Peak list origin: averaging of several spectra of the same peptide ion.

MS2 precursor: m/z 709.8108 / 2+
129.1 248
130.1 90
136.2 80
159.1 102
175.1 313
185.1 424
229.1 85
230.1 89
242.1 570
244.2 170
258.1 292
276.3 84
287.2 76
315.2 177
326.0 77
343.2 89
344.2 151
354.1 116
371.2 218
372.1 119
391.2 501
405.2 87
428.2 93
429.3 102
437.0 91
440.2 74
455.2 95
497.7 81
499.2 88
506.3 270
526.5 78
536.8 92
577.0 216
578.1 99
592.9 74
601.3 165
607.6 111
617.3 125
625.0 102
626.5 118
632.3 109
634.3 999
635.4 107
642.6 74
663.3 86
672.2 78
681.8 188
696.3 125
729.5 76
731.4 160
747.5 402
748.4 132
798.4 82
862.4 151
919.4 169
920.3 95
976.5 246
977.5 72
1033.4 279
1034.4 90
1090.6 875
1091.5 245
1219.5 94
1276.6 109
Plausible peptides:
* AAGEGGGGDIGADSER	near certain, 99%
Elemental formula: C54H87N19O26
Calculated monoisotopic mass: 1417.6070 Da
Explained intensity: 49%
Order taken from the database: G11-A12, S14-E15
Peaks accounted for:
* 175.1 = y1
* 287.2 = y2-NH3
* 391.2 = y3
* 506.3 = y4
* 617.3 = y6-NH3
* 634.3 = y6
* 635.4 = y6 iso1
* 672.2 = b9
* 729.5 = y7-H2O
* 747.5 = y7
* 748.4 = y7 iso1
* 862.4 = y8
* 919.4 = y9
* 920.3 = y9 iso1
* 976.5 = y10
* 977.5 = y10 iso1
* 1033.4 = y11
* 1034.4 = y11 iso1
* 1090.6 = y12
* 1091.5 = y12 iso1
* 1219.5 = y13
* 1276.6 = y14

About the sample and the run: The sample was taken from Zea mays. The data were collected using HCD fragmentation. The fragment scans are low resolution (about ±0.5 m/z).